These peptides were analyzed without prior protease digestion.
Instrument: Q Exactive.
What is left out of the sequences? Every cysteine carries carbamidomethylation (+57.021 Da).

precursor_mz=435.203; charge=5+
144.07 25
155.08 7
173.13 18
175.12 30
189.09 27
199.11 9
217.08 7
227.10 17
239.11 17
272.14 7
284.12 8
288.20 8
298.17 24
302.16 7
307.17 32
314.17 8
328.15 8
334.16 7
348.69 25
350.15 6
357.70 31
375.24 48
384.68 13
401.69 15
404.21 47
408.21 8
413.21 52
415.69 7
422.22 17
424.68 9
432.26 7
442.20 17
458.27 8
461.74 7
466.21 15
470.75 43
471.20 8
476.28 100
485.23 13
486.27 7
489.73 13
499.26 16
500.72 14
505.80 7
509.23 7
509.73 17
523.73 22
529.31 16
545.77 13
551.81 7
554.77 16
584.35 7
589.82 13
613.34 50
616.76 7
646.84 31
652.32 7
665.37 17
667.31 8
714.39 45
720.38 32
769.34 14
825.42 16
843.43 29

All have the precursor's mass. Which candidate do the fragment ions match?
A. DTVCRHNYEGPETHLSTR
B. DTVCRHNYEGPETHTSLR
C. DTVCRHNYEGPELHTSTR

Best fit: B
Matched ions (b and y): 16 for A, 18 for B and 13 for C.

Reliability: very high
Marked peaks:
- int(GP), 155.08
- y(1), 175.12
- a(2), 189.09
- int(PE-CO), 199.11
- b(2), 217.08
- int(PE), 227.10
- int(TH), 239.11
- int(EGP), 284.12
- y(2), 288.20
- y(5)-H2O 2+, 298.17
- y(5) 2+, 307.17
- y(8) 3+, 314.17
- int(PET), 328.15
- y(6)-H2O 2+, 348.69
- y(6) 2+, 357.70
- y(3), 375.24
- int(RHN), 408.21
- y(7)-H2O 2+, 413.21
- y(7) 2+, 422.22
- b(7) 2+, 442.20
- y(4)-H2O, 458.27
- y(8)-H2O 2+, 461.74
- y(8) 2+, 470.75
- y(4), 476.28
- y(9) 2+, 499.26
- b(8) 2+, 523.73
- y(10)-H2O 2+, 554.77
- y(5), 613.34
- b(10) 2+, 616.76
- y(6), 714.39
- b(6), 769.34
- y(7)-H2O, 825.42
- y(7), 843.43